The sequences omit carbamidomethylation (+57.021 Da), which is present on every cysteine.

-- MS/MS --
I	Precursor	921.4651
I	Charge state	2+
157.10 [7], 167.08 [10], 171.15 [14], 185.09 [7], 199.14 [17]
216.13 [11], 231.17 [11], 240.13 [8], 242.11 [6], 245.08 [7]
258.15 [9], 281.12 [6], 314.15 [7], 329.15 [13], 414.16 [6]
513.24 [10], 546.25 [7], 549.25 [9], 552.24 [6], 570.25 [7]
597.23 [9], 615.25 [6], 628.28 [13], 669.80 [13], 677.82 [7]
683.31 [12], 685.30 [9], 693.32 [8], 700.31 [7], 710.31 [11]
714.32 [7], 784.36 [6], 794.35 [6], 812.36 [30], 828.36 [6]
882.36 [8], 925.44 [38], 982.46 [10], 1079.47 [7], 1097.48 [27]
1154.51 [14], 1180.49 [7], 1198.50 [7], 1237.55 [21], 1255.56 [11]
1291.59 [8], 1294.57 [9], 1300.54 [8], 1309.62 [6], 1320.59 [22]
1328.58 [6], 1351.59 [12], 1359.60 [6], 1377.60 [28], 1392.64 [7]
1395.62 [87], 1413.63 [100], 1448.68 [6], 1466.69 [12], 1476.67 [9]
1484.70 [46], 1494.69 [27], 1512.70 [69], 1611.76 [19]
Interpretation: SKSQDHEIGDGTTGVVVL [very high]
Share of listed intensity explained: 67%
Cleavages seen: 12 of 17
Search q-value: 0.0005
Precursor neutral mass: 1840.916 Da
Order not fixed by the main ion series: S1-K2, S3-D5, T13-G14, V17-L18
Fragment assignments: GV internal (157.10); VV-CO internal (171.15); VV internal (199.14); b2+ (216.13); y2+ (231.17); TGV-H2O internal (240.13); TGV internal (258.15); b5+ (546.25); b10++ (549.25); b12++ (628.28); b13-H2O++ (669.80); b6+ (683.31); a7+ (784.36); b7-H2O+ (794.35); b7+ (812.36); b8+ (925.44); b9+ (982.46); b10-H2O+ (1079.47); b10+ (1097.48); b11+ (1154.51); b12-H2O+ (1237.55); b12+ (1255.56); b14-H2O+ (1395.62); b14+ (1413.63); a15+ (1484.70); b15-H2O+ (1494.69); b15+ (1512.70); b16+ (1611.76)

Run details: The sample was sourced from Caenorhabditis elegans. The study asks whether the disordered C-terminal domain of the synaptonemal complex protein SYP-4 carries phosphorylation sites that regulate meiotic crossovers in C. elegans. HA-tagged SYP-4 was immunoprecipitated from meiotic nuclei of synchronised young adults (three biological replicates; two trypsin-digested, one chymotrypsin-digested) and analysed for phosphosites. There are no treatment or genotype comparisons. Protease used: chymotrypsin.